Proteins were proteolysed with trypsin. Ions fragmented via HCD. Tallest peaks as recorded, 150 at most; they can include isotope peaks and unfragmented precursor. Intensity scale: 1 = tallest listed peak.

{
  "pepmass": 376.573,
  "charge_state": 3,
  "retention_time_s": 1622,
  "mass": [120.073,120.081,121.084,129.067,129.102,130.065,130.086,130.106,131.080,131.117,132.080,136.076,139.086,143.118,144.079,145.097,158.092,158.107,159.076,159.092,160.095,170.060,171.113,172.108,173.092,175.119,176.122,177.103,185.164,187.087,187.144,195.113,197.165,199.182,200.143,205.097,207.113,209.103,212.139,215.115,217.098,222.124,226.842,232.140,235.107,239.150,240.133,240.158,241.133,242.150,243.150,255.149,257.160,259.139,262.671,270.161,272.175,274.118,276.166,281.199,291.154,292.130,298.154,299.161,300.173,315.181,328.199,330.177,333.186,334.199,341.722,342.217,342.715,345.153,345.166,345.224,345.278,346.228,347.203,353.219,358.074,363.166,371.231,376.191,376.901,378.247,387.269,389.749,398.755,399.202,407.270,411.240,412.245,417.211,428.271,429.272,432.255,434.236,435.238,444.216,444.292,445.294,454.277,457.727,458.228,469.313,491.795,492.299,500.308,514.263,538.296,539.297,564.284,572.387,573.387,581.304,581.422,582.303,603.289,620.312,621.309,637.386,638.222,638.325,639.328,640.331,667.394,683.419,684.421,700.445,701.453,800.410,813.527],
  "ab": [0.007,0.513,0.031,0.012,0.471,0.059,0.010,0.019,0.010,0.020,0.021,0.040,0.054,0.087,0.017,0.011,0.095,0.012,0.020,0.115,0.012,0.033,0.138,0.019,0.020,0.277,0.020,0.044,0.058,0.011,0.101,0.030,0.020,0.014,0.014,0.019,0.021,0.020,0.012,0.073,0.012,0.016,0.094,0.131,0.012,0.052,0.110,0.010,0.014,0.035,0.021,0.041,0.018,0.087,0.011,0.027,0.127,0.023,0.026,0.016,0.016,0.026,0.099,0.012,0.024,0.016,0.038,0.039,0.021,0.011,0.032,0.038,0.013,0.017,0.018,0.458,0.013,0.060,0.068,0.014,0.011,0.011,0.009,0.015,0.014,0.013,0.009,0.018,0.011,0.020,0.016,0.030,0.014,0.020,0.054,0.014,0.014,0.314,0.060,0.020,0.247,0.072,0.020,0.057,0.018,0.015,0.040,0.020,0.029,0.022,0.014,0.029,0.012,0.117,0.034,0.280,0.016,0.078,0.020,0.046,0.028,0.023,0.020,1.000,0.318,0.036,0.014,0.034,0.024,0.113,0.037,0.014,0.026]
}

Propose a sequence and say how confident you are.
KWIQKVIGR
Conf.: near certain, 99%

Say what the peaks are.
158.092	b2++
159.092	Imm-W
160.095	Imm-W 13C
175.119	y1
176.122	y1 13C
215.115	y2-NH3
232.140	y2
298.154	b2-NH3
299.161	b2-NH3 13C
315.181	b2
328.199	y3-NH3
334.199	b5-NH3++
342.217	y6-NH3++
345.224	y3
346.228	y3 13C
398.755	y7-NH3++
407.270	y7++
411.240	b3-NH3
412.245	b3-NH3 13C
444.292	y4
445.294	y4 13C
469.313	int(IQKV)
491.795	y8-NH3++
492.299	y8-NH3++ 13C
500.308	y8++
539.297	b4-NH3
572.387	y5
573.387	y5 13C
667.394	b5-NH3
683.419	y6-NH3
684.421	y6-NH3 13C
700.445	y6
701.453	y6 13C
813.527	y7

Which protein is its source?
Prothrombin (F2, F7BFJ1), residues 611 to 619.

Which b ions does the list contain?
b2.

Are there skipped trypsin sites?
missed=2; after K1 and K5.